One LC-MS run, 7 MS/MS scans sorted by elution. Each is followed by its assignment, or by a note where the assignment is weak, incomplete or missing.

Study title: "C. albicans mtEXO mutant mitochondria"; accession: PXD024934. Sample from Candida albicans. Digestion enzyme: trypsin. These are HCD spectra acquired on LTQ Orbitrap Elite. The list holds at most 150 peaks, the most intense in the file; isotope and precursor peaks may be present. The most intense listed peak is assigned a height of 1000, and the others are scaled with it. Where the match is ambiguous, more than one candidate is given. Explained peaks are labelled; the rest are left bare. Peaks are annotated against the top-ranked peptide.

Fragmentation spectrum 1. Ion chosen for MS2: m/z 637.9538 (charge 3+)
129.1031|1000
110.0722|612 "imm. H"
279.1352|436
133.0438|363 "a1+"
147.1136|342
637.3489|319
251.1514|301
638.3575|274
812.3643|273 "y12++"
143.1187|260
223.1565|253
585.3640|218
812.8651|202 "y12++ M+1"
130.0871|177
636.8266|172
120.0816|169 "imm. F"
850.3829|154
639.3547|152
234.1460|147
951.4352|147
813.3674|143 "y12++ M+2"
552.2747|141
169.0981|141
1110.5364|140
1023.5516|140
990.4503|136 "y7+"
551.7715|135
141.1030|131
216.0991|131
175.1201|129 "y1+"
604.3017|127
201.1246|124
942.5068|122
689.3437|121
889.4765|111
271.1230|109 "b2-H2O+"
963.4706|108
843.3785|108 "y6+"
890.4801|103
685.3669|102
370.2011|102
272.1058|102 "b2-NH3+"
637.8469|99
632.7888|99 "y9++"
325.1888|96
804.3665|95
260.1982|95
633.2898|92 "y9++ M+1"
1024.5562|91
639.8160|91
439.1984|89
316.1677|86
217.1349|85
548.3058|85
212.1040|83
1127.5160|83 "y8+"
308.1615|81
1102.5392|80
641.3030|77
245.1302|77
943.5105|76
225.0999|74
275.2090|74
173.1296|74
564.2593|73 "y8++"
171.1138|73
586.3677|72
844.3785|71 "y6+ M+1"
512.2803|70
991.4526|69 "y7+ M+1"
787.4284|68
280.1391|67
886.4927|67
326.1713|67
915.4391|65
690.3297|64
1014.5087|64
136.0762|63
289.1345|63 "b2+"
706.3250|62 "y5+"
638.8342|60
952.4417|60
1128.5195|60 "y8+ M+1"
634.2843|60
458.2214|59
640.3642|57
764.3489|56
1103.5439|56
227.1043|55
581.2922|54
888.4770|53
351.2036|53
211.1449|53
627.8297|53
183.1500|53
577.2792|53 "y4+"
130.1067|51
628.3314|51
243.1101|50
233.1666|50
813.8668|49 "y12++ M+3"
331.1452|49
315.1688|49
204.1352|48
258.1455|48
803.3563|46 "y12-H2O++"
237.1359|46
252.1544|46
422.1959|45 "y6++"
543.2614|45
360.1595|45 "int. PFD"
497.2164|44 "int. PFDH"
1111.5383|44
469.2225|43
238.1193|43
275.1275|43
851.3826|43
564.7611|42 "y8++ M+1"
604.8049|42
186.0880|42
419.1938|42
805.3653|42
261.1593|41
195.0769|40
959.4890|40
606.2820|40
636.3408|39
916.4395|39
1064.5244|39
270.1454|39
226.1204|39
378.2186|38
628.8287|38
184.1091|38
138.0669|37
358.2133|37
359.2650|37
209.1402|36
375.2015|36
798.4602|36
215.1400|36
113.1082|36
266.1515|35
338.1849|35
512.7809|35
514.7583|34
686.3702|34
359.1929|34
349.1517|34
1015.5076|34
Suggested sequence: C[Carbamidomethyl]KPFDHHFHEC[Carbamidomethyl]IER
Probability correct: 0.99

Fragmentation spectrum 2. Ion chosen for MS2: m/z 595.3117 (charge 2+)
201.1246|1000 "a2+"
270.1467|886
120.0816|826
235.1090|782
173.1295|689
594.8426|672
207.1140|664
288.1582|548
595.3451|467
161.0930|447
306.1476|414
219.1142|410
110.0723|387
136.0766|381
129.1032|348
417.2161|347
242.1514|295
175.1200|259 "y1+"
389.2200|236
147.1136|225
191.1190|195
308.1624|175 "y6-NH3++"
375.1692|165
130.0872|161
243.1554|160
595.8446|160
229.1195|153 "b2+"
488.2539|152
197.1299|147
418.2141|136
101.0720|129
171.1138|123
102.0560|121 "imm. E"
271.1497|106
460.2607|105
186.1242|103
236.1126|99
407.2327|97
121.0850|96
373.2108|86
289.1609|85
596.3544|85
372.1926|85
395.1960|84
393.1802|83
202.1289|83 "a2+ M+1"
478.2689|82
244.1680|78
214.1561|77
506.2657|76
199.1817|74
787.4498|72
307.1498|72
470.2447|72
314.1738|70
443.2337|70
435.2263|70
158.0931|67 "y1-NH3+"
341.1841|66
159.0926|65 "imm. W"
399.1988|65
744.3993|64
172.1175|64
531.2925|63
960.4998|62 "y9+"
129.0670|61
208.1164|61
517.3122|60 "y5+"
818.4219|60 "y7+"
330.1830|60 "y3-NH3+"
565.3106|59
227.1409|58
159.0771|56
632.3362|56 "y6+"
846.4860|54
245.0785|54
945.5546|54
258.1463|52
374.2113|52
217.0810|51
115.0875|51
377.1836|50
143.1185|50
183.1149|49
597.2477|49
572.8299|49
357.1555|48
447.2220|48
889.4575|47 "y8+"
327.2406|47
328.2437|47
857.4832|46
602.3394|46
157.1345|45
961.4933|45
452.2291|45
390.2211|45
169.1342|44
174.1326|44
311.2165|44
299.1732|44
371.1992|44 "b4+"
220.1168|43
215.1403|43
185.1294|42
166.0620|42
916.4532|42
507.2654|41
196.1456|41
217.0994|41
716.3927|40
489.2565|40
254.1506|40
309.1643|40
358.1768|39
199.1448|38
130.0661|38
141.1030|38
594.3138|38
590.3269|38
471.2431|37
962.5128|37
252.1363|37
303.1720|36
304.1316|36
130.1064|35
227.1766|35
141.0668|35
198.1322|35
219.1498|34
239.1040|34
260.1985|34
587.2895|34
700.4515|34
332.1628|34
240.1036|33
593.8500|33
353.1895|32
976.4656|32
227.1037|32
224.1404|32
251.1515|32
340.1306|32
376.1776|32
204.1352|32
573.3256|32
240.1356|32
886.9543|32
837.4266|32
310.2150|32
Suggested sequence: VEAAWDAVATR at M+1
Probability correct: 0.65

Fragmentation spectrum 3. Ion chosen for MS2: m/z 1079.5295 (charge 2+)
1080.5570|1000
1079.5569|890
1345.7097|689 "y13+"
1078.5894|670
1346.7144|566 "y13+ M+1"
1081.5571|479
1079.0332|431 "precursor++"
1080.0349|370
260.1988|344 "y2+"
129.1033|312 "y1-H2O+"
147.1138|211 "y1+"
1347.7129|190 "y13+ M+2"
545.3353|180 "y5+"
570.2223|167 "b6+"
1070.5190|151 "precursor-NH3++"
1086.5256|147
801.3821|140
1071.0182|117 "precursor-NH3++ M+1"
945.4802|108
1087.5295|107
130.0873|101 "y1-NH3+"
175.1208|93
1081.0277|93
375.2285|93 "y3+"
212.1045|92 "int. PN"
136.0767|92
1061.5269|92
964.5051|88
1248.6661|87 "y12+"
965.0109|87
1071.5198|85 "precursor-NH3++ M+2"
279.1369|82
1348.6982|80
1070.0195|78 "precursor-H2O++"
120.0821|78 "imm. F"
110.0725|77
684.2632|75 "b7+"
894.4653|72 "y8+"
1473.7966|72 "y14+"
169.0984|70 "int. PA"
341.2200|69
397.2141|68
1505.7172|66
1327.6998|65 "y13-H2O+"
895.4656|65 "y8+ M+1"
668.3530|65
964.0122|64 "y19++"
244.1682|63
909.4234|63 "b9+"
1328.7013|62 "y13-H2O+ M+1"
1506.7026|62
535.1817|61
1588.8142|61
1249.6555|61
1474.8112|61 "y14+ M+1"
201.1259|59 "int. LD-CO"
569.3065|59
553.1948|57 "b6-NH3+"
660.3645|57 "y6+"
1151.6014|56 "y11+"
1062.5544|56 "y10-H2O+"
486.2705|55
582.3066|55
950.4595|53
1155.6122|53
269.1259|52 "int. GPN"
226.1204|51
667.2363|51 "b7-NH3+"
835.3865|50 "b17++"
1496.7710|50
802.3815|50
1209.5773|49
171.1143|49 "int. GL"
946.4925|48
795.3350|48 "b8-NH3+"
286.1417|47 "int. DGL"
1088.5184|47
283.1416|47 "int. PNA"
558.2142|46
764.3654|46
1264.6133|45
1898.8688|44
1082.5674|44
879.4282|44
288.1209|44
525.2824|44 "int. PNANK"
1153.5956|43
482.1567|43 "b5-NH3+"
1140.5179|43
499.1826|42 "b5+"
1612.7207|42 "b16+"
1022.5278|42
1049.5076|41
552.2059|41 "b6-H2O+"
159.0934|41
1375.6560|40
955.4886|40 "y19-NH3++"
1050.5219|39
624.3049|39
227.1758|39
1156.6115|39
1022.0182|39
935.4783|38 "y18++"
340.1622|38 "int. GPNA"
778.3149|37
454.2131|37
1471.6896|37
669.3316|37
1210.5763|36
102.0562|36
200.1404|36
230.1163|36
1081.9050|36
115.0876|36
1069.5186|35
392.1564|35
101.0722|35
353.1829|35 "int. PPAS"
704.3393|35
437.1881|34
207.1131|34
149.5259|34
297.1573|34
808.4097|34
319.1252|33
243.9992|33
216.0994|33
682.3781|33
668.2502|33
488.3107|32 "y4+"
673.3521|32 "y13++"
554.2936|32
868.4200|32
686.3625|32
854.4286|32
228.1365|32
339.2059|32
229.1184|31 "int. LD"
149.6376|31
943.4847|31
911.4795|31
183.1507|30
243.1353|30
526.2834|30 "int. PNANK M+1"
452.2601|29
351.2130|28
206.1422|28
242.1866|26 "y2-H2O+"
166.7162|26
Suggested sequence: DDGPNANKPPASVSFDGLDIK at M+1
Probability correct: 0.95

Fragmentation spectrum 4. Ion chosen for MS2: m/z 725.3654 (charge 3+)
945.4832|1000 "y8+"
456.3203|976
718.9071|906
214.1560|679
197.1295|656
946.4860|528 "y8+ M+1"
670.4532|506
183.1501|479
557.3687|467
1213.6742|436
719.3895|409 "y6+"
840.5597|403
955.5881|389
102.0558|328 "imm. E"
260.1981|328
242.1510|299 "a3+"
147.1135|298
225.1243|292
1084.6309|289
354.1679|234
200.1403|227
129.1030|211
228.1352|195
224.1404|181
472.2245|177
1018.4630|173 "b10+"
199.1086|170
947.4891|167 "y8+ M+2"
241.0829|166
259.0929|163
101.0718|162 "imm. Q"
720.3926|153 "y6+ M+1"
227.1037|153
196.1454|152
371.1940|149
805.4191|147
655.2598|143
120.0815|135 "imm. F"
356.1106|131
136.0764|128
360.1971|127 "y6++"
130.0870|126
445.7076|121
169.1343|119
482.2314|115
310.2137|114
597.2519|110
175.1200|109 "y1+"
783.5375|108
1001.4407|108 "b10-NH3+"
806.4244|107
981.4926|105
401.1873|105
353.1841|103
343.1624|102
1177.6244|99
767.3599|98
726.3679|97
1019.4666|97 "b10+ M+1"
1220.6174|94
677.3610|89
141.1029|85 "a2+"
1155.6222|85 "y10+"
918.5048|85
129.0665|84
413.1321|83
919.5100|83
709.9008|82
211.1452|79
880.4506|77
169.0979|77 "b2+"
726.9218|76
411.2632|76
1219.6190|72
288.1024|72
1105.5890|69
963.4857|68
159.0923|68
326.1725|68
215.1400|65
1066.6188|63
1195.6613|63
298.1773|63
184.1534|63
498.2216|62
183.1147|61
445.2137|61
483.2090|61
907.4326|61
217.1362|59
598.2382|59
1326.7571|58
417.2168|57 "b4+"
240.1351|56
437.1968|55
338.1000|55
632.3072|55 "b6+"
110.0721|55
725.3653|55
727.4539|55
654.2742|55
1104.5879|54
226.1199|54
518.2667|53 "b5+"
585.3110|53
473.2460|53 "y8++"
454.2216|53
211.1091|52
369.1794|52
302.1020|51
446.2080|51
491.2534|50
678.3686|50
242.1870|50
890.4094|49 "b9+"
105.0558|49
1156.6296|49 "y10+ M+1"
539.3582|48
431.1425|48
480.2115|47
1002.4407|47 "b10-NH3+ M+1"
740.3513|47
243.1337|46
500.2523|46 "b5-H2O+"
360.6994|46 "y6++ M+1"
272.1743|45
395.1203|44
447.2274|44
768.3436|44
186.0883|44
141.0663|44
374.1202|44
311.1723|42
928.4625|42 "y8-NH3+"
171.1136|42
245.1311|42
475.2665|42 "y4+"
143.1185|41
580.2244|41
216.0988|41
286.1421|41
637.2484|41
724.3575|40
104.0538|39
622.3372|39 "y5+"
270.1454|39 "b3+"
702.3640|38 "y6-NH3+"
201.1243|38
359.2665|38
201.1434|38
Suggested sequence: APTFTNSNGQPIPEPFATQR at M+1
Probability correct: 0.90

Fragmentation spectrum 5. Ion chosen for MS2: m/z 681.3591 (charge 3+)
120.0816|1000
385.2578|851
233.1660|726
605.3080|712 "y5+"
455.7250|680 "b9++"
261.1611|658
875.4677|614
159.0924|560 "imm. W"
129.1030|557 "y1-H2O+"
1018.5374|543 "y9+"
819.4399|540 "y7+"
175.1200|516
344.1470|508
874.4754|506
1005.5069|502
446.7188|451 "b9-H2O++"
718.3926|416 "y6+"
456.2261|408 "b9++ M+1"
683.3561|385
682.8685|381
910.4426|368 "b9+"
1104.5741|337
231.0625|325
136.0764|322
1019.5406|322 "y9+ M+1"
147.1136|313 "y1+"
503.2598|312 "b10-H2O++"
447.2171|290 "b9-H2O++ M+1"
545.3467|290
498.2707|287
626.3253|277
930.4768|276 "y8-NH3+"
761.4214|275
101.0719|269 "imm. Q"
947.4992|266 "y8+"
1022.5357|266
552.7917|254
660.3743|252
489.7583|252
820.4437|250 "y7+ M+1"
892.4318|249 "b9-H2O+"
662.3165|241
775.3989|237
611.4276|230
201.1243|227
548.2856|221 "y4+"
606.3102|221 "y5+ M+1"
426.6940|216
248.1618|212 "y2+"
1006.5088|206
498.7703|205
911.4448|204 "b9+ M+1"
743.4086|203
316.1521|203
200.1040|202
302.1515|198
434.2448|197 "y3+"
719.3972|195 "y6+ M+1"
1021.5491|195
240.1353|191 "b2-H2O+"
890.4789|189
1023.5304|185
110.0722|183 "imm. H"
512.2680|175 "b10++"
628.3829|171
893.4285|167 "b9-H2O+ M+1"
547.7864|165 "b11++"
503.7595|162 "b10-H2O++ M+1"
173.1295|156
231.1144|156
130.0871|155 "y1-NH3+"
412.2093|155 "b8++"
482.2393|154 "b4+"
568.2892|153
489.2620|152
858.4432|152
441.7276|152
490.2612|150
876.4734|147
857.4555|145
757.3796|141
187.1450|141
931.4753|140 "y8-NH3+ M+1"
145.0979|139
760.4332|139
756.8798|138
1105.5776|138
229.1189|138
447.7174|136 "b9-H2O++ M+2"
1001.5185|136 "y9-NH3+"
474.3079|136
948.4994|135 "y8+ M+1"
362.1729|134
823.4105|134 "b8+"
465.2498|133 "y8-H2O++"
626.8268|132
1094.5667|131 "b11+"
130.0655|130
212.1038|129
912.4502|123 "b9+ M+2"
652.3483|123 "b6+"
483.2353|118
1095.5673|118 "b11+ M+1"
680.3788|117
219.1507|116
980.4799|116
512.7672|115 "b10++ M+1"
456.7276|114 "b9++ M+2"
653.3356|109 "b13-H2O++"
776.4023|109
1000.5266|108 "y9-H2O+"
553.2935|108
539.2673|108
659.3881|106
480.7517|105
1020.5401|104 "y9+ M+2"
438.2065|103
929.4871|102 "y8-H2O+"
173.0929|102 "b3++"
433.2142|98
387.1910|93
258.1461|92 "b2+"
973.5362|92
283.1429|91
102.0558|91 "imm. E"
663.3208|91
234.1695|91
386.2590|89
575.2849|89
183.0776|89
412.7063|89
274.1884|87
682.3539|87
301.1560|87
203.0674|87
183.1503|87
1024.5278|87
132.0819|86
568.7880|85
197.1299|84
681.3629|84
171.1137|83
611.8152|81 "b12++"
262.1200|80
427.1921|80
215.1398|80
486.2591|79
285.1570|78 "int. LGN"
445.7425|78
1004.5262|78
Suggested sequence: KESHGLGNSIAQTIGNWTK at M+1
Probability correct: 0.99

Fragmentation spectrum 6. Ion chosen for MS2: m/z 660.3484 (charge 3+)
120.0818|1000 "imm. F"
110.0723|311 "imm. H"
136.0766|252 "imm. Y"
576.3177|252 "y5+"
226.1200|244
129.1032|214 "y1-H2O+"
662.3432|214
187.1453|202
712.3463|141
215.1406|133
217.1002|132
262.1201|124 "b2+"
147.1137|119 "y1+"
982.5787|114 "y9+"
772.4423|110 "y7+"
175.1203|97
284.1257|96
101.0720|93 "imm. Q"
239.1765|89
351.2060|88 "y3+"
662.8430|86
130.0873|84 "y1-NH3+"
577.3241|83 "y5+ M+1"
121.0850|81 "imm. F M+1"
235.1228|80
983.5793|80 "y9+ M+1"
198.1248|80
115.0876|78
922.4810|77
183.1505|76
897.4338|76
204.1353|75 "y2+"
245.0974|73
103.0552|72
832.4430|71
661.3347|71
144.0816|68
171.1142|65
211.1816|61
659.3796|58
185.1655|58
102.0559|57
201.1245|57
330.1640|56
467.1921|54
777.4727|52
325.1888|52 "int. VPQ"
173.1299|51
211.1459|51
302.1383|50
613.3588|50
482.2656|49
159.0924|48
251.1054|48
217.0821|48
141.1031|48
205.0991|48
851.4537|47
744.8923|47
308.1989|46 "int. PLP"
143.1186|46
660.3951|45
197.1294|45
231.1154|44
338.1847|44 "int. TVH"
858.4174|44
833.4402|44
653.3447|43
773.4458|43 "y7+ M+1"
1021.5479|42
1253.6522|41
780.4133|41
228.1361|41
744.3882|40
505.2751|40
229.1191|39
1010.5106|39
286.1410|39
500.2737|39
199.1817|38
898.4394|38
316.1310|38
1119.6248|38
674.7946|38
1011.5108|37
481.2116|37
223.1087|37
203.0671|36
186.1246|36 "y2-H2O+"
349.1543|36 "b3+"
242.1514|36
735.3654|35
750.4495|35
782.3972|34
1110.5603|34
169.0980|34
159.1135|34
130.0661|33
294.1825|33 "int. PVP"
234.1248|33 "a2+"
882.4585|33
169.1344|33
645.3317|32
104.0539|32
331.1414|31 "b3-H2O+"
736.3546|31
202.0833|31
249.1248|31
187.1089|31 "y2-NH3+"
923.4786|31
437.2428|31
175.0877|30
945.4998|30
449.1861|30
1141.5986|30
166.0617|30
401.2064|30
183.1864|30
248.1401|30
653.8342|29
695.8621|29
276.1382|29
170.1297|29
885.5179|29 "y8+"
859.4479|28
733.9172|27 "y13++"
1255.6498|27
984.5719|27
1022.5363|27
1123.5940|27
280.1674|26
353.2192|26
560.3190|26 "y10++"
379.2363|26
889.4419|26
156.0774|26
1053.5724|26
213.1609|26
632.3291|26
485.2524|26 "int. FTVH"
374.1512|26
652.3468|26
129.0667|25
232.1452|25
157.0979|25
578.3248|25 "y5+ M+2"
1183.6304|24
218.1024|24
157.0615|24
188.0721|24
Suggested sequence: FNSYFTVHPLPVPQFGK at M+1
Probability correct: 0.99

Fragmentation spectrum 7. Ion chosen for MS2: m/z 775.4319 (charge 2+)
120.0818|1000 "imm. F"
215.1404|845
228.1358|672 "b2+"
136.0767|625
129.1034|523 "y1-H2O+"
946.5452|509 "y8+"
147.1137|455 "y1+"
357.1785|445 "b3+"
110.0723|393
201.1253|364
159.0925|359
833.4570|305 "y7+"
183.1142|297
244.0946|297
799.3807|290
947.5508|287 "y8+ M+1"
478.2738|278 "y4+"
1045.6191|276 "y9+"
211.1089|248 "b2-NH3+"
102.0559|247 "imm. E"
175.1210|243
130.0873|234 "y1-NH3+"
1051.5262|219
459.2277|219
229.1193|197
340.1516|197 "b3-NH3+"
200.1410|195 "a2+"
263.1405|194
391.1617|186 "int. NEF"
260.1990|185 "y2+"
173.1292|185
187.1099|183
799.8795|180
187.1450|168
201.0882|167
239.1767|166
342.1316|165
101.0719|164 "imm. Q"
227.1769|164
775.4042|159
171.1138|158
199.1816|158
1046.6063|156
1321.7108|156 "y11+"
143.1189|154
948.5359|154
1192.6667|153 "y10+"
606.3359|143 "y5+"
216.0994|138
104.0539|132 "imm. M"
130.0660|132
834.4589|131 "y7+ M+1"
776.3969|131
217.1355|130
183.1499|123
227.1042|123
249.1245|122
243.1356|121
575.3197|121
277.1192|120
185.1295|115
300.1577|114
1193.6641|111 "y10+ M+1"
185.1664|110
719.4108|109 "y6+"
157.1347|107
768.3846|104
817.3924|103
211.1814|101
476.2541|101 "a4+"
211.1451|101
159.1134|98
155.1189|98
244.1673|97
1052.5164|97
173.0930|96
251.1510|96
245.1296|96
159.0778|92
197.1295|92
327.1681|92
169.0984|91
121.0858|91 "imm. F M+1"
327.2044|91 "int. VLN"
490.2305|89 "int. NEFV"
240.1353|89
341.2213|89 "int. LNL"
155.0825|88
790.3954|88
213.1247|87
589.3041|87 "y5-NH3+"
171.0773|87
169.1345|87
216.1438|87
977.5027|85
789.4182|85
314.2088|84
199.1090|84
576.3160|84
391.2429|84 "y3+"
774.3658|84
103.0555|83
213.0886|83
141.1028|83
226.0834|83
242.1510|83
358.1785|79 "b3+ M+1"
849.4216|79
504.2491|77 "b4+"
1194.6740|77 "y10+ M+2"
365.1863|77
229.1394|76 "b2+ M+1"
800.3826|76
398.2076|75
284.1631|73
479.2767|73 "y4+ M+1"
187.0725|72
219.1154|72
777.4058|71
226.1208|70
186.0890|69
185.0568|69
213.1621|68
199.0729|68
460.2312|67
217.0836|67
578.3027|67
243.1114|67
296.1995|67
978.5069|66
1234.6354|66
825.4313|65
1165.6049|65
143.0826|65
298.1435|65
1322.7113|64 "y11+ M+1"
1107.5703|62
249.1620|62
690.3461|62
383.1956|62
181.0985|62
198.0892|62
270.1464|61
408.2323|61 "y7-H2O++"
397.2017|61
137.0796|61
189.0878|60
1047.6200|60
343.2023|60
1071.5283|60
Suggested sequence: LNEFVLNLQSMLK at M+1
Probability correct: 0.99